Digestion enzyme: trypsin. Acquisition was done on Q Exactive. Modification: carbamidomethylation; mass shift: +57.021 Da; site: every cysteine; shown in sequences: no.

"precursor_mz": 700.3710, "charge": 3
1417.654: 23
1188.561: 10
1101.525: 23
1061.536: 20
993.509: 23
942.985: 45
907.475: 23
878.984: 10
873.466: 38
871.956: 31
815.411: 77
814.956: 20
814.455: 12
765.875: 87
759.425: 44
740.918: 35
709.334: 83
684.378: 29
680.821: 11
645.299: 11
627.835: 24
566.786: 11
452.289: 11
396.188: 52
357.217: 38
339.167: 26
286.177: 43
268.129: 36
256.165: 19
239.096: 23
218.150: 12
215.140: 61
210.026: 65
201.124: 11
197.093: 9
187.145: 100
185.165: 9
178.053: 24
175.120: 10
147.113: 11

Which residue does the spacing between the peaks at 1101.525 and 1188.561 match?
The residue matching the gap of 87.036 is serine (S), residue mass 87.032.

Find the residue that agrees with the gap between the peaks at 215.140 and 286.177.
The gap comes to 71.037. The residue that fits is alanine (A), residue mass 71.037.

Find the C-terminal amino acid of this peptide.
Lysine, i.e. K.

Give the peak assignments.
y(1) (147.113), a(2) (187.145), y(2)-17 (201.124), b(2) (215.140), y(2) (218.150), internal LAA (256.165), b(3) (286.177), b(4) (357.217), b(5)-18 (452.289), y(12)^2+ (645.299), y(13)^2+ (680.821), y(14)^2+ (709.334), y(15)^2+ (765.875), y(16)^2+ (815.411), y(17)^2+ (871.956), y(18)^2+ (907.475), y(19)^2+ (942.985), y(10) (1101.525), y(11) (1188.561), y(14) (1417.654)

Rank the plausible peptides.
* TLAAIVLGATSPDDRAEEAAK (confidence 99%)